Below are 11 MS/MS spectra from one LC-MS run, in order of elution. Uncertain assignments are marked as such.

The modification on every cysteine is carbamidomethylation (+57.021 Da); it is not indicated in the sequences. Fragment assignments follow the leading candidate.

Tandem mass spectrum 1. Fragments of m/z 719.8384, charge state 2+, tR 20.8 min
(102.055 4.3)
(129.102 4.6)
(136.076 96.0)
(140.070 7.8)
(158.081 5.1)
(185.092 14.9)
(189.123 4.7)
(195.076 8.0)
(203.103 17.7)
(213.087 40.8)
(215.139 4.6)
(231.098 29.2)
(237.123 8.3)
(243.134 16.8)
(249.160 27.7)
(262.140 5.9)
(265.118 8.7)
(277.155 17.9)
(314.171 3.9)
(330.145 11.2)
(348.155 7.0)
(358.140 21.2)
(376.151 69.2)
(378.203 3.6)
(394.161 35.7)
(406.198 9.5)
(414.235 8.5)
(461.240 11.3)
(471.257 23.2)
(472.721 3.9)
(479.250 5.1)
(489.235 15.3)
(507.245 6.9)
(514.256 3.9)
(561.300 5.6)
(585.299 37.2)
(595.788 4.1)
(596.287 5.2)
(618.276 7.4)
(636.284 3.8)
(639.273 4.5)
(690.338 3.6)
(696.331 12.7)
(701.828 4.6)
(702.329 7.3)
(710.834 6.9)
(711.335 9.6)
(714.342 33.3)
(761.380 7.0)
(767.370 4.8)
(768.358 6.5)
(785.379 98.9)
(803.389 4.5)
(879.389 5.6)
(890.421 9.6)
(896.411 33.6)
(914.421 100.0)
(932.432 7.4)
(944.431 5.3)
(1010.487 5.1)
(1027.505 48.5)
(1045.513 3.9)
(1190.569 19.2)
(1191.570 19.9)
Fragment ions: -
ID: no reliable match
Observed mass: 1437.662 Da

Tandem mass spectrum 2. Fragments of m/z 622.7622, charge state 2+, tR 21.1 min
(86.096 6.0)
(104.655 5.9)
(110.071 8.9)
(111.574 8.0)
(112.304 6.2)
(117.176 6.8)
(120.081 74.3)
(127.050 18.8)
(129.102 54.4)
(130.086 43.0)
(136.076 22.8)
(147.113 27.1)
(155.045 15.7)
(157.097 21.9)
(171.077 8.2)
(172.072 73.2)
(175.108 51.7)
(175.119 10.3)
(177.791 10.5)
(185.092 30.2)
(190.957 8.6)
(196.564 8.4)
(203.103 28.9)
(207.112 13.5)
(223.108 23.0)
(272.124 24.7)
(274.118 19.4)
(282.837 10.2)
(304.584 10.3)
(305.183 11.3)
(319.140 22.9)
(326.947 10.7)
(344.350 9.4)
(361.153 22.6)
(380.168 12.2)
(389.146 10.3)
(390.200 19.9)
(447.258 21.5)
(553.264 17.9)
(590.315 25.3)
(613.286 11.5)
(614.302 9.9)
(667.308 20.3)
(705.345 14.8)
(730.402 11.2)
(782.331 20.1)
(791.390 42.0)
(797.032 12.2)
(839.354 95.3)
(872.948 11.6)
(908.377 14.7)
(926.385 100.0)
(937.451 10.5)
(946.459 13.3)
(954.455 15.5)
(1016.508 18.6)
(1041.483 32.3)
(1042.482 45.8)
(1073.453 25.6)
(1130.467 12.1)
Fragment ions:
926.385 y8
839.354 y7
120.081 immonium F
172.072 b2
129.102 y1-H2O
130.086 y1-NH3
147.113 y1
1073.453 y9
319.140 b3
136.076 immonium Y
667.308 y5
782.331 y6
390.200 y3
553.264 y4
155.045 b2-NH3
908.377 y8-H2O
389.146 b4-NH3
ID: GNFSGDNYNEK
Conf.: very high
Other candidates: n/a
Intensity explained: 48%; Observed mass: 1243.510 Da; Residues whose order the peaks leave open: G1-N2, N9-E10

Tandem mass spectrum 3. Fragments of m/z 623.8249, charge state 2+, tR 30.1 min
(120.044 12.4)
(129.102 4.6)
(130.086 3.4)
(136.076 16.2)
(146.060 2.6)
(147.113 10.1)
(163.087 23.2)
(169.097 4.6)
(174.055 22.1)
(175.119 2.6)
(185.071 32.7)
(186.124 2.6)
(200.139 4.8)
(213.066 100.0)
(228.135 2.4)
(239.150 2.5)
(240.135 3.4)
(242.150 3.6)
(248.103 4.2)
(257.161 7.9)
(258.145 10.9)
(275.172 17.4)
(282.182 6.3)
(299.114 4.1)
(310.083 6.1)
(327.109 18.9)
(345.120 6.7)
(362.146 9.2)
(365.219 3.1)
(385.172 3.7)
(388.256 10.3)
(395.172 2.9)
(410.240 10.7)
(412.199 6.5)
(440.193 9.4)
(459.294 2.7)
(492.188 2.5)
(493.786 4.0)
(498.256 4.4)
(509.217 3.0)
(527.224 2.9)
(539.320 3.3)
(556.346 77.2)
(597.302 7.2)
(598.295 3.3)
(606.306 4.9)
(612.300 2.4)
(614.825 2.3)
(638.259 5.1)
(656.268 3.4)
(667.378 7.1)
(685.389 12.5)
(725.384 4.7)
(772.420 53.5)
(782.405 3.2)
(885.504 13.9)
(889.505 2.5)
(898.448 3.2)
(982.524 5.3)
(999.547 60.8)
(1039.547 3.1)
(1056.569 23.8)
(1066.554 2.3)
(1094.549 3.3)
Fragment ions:
556.346 y5
999.547 y9
772.420 y7
1056.569 y10
163.087 a1
275.172 y2
885.504 y8
685.389 y6
258.145 y2-NH3
410.240 int(PAIQ)
388.256 y3
147.113 y1
362.146 b3
257.161 y2-H2O
667.378 y6-H2O
345.120 b3-NH3
282.182 int(PAI)
982.524 y9-NH3
200.139 int(NL-CO)
169.097 int(PA)
129.102 y1-H2O
248.103 b2
385.172 int(SEPA)
242.150 int(IQ)
130.086 y1-NH3
539.320 y5-NH3
1039.547 y10-NH3
459.294 y4
228.135 int(NL)
614.825 prec-H2O(2+)
ID: W(+3.99)GNLSEPAIQK
Conf.: high
Other candidates: n/a
Intensity explained: 57%; Observed mass: 1245.635 Da; Residues whose order the peaks leave open: none

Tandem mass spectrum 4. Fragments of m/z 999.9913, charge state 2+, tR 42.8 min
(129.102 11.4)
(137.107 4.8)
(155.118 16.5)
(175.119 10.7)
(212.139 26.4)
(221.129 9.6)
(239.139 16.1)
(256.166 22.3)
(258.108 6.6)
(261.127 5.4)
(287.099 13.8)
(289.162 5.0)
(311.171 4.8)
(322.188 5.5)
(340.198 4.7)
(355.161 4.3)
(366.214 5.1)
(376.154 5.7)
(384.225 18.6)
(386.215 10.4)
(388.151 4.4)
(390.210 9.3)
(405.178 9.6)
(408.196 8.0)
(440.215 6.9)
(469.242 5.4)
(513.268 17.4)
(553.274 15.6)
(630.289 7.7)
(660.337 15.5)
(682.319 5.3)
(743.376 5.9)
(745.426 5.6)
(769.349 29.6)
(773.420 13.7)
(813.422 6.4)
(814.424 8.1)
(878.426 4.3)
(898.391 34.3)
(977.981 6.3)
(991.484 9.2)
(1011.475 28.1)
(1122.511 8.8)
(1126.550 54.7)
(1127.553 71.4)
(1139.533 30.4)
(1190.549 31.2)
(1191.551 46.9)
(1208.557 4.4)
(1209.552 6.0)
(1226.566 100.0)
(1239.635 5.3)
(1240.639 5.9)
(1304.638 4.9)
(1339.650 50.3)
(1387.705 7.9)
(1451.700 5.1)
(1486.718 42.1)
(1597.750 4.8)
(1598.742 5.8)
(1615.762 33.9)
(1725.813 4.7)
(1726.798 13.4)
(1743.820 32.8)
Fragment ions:
1226.566 y10
1339.650 y11
1486.718 y12
898.391 y7
1615.762 y13
1743.820 y14
1139.533 y9
769.349 y6
1011.475 y8
256.166 b2
384.225 b3
513.268 b4
239.139 b2-NH3
553.274 y4
660.337 b5
773.420 b6
1726.798 y14-NH3
175.119 y1
405.178 int(QEF)
390.210 y3
991.484 prec-NH3(2+)
1122.511 y9-NH3
258.108 int(QE)
1209.552 y10-H2O+i
1598.742 y13-NH3
745.426 a6
682.319 y5
366.214 b3-H2O
289.162 y2
1597.750 y13-H2O
1725.813 y14-H2O
1208.557 y10-H2O
ID: (+26.02)-TKQEFLSQIESEYTNR
Conf.: moderate
Other candidates: n/a
Observed mass: 1997.968 Da

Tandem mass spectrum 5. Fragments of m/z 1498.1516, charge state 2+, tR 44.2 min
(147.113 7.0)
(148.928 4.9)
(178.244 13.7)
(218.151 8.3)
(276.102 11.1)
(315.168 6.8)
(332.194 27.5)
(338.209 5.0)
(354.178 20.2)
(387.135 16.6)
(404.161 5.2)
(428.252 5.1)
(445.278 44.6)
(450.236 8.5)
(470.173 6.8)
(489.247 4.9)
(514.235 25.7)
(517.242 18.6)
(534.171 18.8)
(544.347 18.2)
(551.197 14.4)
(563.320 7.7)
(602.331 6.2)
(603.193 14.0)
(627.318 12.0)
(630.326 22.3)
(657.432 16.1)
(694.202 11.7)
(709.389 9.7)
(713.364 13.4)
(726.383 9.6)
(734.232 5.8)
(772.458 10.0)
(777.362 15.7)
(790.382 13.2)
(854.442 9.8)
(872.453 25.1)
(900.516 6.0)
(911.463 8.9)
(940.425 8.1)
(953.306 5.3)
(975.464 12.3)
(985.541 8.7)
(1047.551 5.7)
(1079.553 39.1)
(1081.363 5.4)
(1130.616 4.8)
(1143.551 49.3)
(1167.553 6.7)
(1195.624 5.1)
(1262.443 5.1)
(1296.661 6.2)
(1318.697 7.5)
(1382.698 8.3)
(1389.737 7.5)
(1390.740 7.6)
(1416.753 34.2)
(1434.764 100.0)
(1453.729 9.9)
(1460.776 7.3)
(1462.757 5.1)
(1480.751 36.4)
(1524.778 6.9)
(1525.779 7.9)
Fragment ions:
445.278 y4
332.194 y3
534.171 b4-NH3
544.347 y5
657.432 y6
551.197 b4
694.202 b5-NH3
772.458 y7
1453.729 y13
1382.698 y12
218.151 y2
1525.779 y14+i
1390.740 y13-CH4SO+i
1389.737 y13-CH4SO
1318.697 y12-CH4SO
1460.776 y14-CH4SO
147.113 y1
1524.778 y14
315.168 y3-NH3
900.516 y8
1047.551 y9
1081.363 b8-NH3
953.306 b7-NH3
428.252 y4-NH3
1130.616 y10-CH4SO
ID: QMQM(+31.99)CMQQNMQAASTFM(+15.99)QDLVLNAK
Conf.: low
Other candidates: QM(+31.99)QMCMQQNMQAASTFM(+15.99)QDLVLNAK, very low
Positional isomers that this scan does not fully resolve.
Observed mass: 2994.289 Da

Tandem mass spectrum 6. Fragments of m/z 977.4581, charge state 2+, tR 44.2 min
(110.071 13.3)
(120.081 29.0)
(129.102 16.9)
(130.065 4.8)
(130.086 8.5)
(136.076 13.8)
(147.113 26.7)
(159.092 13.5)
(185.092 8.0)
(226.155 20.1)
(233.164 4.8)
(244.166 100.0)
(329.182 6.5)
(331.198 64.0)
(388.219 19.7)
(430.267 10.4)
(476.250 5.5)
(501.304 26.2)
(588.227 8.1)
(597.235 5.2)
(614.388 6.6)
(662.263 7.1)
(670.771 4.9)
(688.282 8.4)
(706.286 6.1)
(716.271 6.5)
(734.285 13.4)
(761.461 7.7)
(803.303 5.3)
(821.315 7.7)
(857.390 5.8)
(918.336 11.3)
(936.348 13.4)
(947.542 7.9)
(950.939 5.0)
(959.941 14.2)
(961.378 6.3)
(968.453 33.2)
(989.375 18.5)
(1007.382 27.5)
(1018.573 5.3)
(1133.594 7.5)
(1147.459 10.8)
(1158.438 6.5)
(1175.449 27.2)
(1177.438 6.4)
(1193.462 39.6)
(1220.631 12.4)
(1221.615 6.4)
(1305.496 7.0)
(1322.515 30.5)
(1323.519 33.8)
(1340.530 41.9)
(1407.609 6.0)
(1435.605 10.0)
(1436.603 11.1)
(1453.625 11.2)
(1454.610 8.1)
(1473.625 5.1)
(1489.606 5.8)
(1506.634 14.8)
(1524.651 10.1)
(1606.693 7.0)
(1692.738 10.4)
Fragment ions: -
ID: not identified
Observed mass: 1952.902 Da

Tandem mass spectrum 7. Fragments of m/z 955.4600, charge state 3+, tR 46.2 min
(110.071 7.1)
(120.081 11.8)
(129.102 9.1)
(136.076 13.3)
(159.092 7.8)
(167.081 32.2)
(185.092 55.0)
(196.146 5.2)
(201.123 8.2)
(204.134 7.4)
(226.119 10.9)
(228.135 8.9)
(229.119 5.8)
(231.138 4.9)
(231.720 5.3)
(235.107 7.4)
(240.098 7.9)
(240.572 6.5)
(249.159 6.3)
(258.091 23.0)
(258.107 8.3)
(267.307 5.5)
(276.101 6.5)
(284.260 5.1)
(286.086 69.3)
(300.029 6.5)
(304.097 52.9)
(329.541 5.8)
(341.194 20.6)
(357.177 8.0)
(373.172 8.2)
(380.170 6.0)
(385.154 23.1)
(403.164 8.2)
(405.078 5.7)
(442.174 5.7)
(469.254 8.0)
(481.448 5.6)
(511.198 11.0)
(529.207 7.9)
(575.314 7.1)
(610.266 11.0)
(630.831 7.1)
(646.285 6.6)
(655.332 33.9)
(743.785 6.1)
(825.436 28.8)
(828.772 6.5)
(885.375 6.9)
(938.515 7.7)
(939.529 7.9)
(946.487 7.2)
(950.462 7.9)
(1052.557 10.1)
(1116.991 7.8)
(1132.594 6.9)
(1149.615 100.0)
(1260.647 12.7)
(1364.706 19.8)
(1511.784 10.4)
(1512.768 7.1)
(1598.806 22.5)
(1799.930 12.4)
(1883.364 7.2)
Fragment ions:
1149.615 y10
286.086 b2-H2O
304.097 b2
655.332 y5
825.436 y7
385.154 b3-H2O
1598.806 y14
341.194 y3
1364.706 y12
136.076 immonium Y
1260.647 y11-NH3
120.081 immonium F
226.119 int(QP)
1511.784 y13
1052.557 y9
129.102 y1-H2O
228.135 int(NL)
258.107 int(EQ)
403.164 b3
373.172 int(GSVE)
201.123 int(SL)
469.254 y4
357.177 int(VEQ)
240.098 int(EQ-H2O)
529.207 b5-H2O
159.092 immonium W
938.515 y8
235.107 int(SF)
204.134 y2
110.071 immonium H
575.314 y10(2+)
630.831 y11-NH3(2+)
1132.594 y10-NH3
885.375 b8-H2O
646.285 b6
276.101 a2
229.119 int(VE)
442.174 b4-H2O
ID: (+43.01)-EMVGSVEQYSLSFSQPNLGIWQHGK
Conf.: low
Other candidates: n/a
Observed mass: 2863.358 Da

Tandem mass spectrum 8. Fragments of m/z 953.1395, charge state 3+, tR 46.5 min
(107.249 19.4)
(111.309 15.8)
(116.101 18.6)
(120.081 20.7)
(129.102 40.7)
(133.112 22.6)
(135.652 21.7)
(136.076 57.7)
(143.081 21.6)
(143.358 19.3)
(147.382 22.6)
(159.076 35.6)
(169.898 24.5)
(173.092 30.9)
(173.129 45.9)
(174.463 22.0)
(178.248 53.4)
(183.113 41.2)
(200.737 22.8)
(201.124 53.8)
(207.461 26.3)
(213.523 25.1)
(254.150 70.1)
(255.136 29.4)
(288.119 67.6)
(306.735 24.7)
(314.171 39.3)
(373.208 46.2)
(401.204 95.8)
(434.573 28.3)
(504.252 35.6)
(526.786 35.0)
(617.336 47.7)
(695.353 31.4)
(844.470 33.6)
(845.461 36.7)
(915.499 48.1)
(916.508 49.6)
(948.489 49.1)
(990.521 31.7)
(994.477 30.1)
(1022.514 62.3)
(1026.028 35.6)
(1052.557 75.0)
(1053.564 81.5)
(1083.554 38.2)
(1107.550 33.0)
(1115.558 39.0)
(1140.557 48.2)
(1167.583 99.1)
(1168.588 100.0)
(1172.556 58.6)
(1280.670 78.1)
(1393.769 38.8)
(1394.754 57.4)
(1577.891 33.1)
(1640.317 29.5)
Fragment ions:
1168.588 y11+i
1167.583 y11
401.204 b4
1053.564 y10+i
1280.670 y12
1052.557 y10
254.150 b3-H2O
288.119 int(SAE)
201.124 b2
916.508 y9+i
948.489 y18(2+)
915.499 y9
617.336 y6
373.208 a4
173.129 a2
183.113 b2-H2O
314.171 int(AEI)
1393.769 y13
845.461 y16-H2O(2+)
159.076 int(SA)
504.252 y5
526.786 y10(2+)
844.470 y8
ID: ISAEINDAM(+15.99)GMNSLLIDHANILNSAGR at M+1
Conf.: moderate
Other candidates: n/a
Observed mass: 2856.397 Da (M+1 peak)

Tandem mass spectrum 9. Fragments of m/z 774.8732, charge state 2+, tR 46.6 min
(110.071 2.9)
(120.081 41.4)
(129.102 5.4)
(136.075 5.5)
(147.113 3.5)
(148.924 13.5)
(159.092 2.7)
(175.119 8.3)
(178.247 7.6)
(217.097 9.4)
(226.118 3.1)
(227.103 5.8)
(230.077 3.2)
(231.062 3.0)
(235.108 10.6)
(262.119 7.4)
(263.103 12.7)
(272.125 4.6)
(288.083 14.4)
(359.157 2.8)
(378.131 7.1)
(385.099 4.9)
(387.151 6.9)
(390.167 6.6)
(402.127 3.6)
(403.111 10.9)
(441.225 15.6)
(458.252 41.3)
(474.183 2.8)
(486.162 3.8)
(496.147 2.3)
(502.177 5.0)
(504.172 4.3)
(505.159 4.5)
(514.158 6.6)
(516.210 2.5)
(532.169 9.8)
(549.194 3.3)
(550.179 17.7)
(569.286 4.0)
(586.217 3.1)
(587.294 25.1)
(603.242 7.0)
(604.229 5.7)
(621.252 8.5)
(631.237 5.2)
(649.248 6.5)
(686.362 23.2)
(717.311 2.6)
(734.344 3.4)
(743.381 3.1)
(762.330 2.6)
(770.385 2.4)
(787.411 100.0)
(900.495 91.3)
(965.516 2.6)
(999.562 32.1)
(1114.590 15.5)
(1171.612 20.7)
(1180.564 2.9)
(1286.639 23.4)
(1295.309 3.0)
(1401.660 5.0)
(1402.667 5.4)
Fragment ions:
787.411 y6
900.495 y7
120.081 immonium F
458.252 y3
999.562 y8
587.294 y4
1286.639 y11
686.362 y5
1171.612 y10
550.179 b5
441.225 y3-NH3
1114.590 y9
288.083 int(N(+0.98)DG)
263.103 b2
403.111 int(N(+0.98)DGD)
235.108 a2
532.169 b5-H2O
621.252 a6
175.119 y1
378.131 b3
387.151 int(DGDV)
649.248 b6
227.103 int(EP)
1402.667 y12+i
631.237 b6-H2O
1401.660 y12
272.125 int(GDV)
569.286 y4-H2O
231.062 int(N(+0.98)D)
159.092 immonium W
762.330 b7
770.385 y6-NH3
ID: FN(+0.98)DGDVITVEPWR
Conf.: very high
Other candidates: n/a
Intensity explained: 80%; Observed mass: 1547.732 Da; Residues whose order the peaks leave open: P11-W12

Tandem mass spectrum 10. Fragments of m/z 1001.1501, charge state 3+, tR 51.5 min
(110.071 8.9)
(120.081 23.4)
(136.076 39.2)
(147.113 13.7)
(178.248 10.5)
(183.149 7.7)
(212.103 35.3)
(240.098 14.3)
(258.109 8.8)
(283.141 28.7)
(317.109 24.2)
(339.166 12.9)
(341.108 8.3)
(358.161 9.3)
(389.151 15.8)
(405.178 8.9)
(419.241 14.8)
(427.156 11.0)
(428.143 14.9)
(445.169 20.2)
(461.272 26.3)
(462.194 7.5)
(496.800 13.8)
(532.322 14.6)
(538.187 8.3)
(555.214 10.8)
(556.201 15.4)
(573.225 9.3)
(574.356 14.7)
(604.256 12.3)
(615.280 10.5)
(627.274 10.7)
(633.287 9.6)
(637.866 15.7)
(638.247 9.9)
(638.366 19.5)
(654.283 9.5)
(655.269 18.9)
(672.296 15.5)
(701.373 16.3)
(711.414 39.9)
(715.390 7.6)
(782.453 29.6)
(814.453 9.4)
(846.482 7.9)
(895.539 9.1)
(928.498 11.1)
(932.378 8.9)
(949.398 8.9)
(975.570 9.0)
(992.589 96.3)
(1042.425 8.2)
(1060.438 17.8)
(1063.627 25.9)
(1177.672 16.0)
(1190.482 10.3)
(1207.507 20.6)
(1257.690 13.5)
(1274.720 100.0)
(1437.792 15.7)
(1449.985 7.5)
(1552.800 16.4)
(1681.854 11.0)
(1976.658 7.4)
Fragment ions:
1274.720 y12
992.589 y9
711.414 y6
136.076 immonium Y
212.103 int(PN)
782.453 y7
283.141 int(PNA)
461.272 y4
1063.627 y10
317.109 b3
120.081 immonium F
1207.507 b10
445.169 b4
638.366 y12(2+)+i
655.269 b6-NH3
1060.438 b9
1552.800 y14
1177.672 y11
389.151 int(MEQ)
637.866 y12(2+)
1437.792 y13
672.296 b6
556.201 b5-NH3
428.143 b4-NH3
419.241 int(PLAH)
574.356 y5
532.322 y10(2+)
240.098 int(EQ-H2O)
496.800 y9(2+)
147.113 y1
1257.690 y12-NH3
427.156 b4-H2O
1681.854 y15
555.214 b5-H2O
1190.482 b10-NH3
654.283 b6-H2O
358.161 int(LED)
573.225 b5
895.539 y8
975.570 y9-NH3
405.178 int(EQF)
110.071 immonium H
932.378 b8
258.109 int(EQ)
1042.425 b9-H2O
ID: SN(+0.98)NQQVMEQFLEDYPNAPLAHINSIK
Conf.: moderate
Other candidates: SNN(+0.98)QQVMEQFLEDYPNAPLAHINSIK, very low
Positional isomers that this scan does not fully resolve.
Observed mass: 3000.428 Da

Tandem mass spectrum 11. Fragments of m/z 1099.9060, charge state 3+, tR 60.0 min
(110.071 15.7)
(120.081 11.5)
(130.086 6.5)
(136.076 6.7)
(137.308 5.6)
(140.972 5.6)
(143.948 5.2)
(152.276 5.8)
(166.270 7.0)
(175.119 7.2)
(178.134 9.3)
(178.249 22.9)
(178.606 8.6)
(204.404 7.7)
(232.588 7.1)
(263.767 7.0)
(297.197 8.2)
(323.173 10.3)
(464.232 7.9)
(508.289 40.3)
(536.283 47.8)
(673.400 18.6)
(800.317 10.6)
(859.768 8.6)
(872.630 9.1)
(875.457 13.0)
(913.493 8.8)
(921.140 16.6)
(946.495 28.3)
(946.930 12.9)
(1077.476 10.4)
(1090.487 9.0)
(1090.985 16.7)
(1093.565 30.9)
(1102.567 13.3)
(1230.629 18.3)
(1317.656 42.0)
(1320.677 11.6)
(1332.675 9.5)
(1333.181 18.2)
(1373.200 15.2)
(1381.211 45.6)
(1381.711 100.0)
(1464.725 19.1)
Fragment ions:
1381.711 y26(2+)+i
536.283 b5
1381.211 y26(2+)
1317.656 y12
508.289 a5
1093.565 y10
946.495 y9
1464.725 y13
673.400 y6
1230.629 y11
1333.181 y25(2+)+i
110.071 immonium H
1102.567 b11
875.457 y8
1320.677 b13
120.081 immonium F
323.173 int(PPGA)
1332.675 y25(2+)
175.119 y1
ID: LEVGHPPGAPFFALTANLFSHFASDVTQVAR at M+1
Conf.: high
Other candidates: n/a
Intensity explained: 68%; Observed mass: 3296.696 Da (M+1 peak); Residues whose order the peaks leave open: L1-H5, P7-F11, F12-A13, L14-L18, S24-D25, V26-A30

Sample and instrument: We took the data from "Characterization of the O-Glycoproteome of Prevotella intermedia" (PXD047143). Taxonomy: Prevotella intermedia ATCC 25611 = DSM 20706. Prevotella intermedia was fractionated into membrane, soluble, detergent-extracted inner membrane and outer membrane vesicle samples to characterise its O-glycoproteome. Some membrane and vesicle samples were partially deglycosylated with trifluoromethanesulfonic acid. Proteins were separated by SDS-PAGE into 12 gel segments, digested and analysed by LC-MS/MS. Experimental condition: strain: ATCC 25611. Digest: trypsin. Data acquired on Orbitrap Fusion Lumos.